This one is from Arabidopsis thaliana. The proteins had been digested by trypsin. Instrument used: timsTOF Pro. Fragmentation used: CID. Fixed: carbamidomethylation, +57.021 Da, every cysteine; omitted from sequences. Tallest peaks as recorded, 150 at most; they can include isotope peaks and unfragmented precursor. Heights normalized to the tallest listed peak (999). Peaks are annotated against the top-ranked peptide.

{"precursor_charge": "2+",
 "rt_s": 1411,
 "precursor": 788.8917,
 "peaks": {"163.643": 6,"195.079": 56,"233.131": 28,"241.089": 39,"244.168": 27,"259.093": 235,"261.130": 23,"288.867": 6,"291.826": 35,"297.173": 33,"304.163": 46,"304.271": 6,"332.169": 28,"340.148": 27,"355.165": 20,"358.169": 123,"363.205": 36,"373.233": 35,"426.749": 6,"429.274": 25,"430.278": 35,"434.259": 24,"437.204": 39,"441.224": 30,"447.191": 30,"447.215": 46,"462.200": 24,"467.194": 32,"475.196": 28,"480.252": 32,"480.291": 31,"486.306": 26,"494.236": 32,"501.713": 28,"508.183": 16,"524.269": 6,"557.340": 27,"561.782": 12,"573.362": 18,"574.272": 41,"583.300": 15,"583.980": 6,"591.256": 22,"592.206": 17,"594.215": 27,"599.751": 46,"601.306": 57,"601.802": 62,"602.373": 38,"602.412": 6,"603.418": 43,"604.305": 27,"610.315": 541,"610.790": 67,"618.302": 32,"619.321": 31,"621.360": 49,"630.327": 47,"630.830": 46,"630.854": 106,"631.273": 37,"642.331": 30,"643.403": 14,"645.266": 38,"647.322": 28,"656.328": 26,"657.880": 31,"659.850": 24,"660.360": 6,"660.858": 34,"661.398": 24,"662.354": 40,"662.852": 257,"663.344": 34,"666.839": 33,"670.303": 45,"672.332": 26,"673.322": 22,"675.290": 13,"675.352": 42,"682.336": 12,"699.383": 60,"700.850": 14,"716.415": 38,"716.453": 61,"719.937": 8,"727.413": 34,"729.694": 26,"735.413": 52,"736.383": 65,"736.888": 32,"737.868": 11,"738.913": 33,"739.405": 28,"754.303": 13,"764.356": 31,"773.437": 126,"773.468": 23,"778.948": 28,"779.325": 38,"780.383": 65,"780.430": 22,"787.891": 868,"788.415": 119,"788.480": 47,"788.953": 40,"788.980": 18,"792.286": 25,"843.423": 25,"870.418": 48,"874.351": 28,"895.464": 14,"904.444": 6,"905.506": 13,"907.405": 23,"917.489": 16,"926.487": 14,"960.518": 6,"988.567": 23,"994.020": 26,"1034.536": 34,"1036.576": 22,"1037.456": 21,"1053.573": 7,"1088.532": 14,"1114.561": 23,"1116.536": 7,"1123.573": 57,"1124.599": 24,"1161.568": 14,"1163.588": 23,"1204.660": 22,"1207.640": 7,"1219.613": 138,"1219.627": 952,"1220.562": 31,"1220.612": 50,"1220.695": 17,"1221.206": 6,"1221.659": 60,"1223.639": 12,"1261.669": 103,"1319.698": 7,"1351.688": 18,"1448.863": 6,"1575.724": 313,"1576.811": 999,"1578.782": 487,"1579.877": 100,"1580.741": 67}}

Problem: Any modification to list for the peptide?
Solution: Yes. Present: deamidation on N7.

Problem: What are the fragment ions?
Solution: 304.163 = y2+ +ER; 602.373 = y5+ +GLK; 716.415 = y6+ +N; 773.437 = y7+ +G; 480.252 = y9++ +AN[+0.9840]; 561.782 = y10++ +Y; 1219.613 = y11+ +P; 610.315 = y11++; 659.850 = y12++ +V; 259.093 = b2+ +EE; 358.169 = b3+ +V; 699.383 = y6-NH3+; 601.306 = y11-H2O++; 601.802 = y11-NH3++; 241.089 = b2-H2O+; 340.148 = b3-H2O+; 437.204 = b4-H2O+; 780.383 = prec-NH3++; 447.191 = int. PYAN[+0.9840]; 1220.612 = y11+ M+1

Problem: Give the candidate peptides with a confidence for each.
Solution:
- EEVPYAN[+0.9840]GNGLKER: 0.85